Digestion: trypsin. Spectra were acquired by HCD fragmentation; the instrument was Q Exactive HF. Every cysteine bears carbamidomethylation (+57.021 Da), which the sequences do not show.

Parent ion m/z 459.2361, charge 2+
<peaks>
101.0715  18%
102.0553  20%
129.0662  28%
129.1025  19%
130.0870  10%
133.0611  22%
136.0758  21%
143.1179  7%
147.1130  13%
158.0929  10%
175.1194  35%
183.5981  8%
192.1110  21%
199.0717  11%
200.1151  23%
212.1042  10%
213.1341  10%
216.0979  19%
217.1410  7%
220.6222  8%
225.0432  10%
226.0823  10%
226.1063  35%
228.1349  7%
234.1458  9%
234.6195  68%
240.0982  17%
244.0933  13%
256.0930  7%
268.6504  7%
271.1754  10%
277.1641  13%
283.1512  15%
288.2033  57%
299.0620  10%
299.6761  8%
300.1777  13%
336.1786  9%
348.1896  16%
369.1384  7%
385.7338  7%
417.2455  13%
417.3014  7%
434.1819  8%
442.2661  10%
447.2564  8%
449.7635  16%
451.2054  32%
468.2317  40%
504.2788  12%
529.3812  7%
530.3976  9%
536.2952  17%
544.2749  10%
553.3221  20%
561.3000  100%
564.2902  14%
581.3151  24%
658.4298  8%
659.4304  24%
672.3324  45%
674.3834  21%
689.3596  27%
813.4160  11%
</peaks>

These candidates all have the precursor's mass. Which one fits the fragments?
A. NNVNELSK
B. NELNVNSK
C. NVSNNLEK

B, sequence NELNVNSK. Matched b and y ions by option: 2 for A, 7 for B and 1 for C.

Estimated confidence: 99%
Annotated peaks:
  102.0553 immonium E
  129.1025 y1-18
  130.0870 y1-17
  147.1130 y1
  216.0979 a2
  226.0823 b2-18
  234.1458 y2
  244.0933 b2
  348.1896 y3
  447.2564 y4
  544.2749 y5-17
  561.3000 y5
  674.3834 y6